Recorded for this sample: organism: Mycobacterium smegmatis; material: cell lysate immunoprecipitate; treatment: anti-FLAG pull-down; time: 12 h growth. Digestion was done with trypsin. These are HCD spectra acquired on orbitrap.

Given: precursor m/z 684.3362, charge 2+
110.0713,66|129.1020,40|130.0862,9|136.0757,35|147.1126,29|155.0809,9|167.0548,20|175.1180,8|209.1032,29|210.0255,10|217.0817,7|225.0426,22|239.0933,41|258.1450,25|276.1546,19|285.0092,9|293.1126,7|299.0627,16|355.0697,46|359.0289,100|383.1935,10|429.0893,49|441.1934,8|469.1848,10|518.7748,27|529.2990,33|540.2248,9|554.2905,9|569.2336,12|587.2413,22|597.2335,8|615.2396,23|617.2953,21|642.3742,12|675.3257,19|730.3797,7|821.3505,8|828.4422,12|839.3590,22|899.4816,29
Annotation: y1 at 147.11 | y2 at 276.15 | y5 at 529.30 | y6 at 642.37 | y8 at 828.44 | y9 at 899.48 | y10^2+ at 518.77 | y11^2+ at 554.29 | b4 at 469.18 | b5 at 540.22 | b6 at 597.23 | b8 at 839.36 | y1-H2O at 129.10 | y1-NH3 at 130.09 | y2-H2O at 258.15 | b8-H2O at 821.35 | a4 at 441.19 | p-H2O^2+ at 675.33 | int. PGVQ(+0.98) at 383.19 | immonium H at 110.07
Candidate: EMAHAGELPGVQ(+0.98)K
Assignment confidence: confident
Mods: deamidation on Q12 | Calculated mass: 1366.6551 Da | Error: +2.0 ppm | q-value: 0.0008 | Measured neutral mass: 1366.658 Da